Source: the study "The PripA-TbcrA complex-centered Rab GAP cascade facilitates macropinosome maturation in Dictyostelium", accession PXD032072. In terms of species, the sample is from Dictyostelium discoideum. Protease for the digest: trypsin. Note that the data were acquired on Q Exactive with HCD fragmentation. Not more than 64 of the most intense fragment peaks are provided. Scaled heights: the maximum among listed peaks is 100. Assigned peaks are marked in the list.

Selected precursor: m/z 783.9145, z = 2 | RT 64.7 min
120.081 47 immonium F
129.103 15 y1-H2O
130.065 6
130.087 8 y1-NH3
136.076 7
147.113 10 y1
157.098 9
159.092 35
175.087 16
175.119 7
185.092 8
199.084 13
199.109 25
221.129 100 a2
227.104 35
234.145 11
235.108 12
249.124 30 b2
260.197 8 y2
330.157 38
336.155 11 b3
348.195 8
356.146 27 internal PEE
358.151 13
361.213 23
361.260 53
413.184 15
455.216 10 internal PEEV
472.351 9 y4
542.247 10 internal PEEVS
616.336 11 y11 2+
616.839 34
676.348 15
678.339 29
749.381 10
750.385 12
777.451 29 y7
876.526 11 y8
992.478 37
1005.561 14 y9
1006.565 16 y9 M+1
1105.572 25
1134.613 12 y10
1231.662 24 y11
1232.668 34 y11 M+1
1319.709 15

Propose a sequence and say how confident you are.
TFSPEEVSSMVLLK
Estimated probability: 99%

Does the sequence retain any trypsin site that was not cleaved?
The peptide contains none.